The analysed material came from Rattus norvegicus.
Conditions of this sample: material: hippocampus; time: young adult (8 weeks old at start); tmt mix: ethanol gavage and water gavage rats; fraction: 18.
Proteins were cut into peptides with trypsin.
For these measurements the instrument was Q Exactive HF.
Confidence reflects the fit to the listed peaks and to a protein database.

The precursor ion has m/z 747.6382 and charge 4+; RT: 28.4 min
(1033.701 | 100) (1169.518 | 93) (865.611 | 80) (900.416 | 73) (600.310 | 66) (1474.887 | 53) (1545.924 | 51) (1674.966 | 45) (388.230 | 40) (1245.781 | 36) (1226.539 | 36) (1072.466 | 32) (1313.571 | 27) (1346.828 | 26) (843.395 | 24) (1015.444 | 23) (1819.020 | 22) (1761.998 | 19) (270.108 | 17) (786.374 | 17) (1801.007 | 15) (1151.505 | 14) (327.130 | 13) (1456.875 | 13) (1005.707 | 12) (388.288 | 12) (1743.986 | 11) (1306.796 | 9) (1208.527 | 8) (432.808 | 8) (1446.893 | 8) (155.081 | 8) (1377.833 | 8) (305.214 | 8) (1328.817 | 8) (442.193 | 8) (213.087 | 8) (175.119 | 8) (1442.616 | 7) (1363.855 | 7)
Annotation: 175.12 y1, 388.23 y4, 600.31 y6, 786.37 y8, 843.40 y9, 900.42 y10, 1015.44 y11, 1072.47 y12, 1169.52 y13, 1226.54 y14, 1313.57 y15, 1442.62 y16, 865.61 b2, 1033.70 b4, 1245.78 b6, 1346.83 b7, 1474.89 b8, 1545.92 b9, 1674.97 b10, 1762.00 b11, 1819.02 b12, 1151.51 y13-H2O, 1208.53 y14-H2O, 1328.82 b7-H2O, 1456.88 b8-H2O, 1743.99 b11-H2O, 1801.01 b12-H2O, 1005.71 a4, 1446.89 a8, 155.08 internal-GP, 213.09 internal-PD, 270.11 internal-PGD, 327.13 internal-GPGD, 442.19 internal-PDTQ, 305.21 tag ion
Top candidate: K[+304.2071]K[+304.2071]PAPDTQAESGPGDGGGEPDGGVR (99%)
Elemental formula: C113[13C]14H205N33[15N]4O45 | Theoretical neutral mass: 2986.5241 Da | Mass error: -0.1 ppm | Bond coverage: 17 of 24 | From protein: La ribonucleoprotein 1, translational regulator (Larp1, A0A8I6GJC3) | Species: Rattus norvegicus | Measured neutral mass: 2986.524 Da | Residues whose order the peaks leave open: P3-A4, P5-D6, G18-E19, P20-D21, G22-V24